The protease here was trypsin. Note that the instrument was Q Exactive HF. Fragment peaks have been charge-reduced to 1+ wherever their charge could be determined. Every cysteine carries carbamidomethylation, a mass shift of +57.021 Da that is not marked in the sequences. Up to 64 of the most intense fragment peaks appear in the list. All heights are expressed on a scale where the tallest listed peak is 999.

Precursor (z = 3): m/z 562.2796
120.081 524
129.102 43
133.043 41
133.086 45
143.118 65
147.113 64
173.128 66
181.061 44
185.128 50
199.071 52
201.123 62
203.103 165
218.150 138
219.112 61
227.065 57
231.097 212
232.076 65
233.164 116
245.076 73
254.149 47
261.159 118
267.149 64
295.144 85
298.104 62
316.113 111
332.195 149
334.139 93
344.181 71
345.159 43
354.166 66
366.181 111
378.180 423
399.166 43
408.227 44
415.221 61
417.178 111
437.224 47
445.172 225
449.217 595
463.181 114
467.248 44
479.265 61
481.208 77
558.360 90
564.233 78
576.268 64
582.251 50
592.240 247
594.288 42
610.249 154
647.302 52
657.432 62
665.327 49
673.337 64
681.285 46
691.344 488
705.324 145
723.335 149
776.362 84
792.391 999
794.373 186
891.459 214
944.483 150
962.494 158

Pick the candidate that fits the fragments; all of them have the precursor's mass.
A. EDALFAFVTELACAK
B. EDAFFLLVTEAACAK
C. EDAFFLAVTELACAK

Selected: C, EDAFFLAVTELACAK. How many b and y ions does each candidate match? 12 for A, 10 for B and 14 for C.

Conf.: confident, 99%
Labelled peaks: y1 +K at 147.11, y2 +A at 218.15, y3 +C at 378.18, y4 +A at 449.22, y6 +EL at 691.34, y7 +T at 792.39, y8 +V at 891.46, y9 +A at 962.49, b2 +ED at 245.08, b3 +A at 316.11, b4 +F at 463.18, b5 +F at 610.25, b6 +L at 723.34, b7 +A at 794.37, y1-H2O at 129.10, y2-NH3 at 201.12, y6-H2O at 673.34, y8-H2O(2+) at 437.22, y9-H2O at 944.48, b2-H2O at 227.07, b3-H2O at 298.10, b4-H2O at 445.17, b5-H2O at 592.24, b6-H2O at 705.32, b7-H2O at 776.36, a5 at 582.25, internal LA at 185.13, internal TE-CO at 203.10, internal AF at 219.11, internal TE at 231.10, internal AC at 232.08, internal FL-CO at 233.16, internal FL at 261.16, internal FF-CO at 267.15, internal FF at 295.14, internal FLA at 332.20, internal DAF at 334.14, internal TEL at 344.18, internal LAC at 345.16, internal AFF at 366.18, internal FFL at 408.23, internal TELA at 415.22, internal AFFL at 479.27, internal DAFF at 481.21, Imm-F at 120.08, Imm-C(cam) at 133.04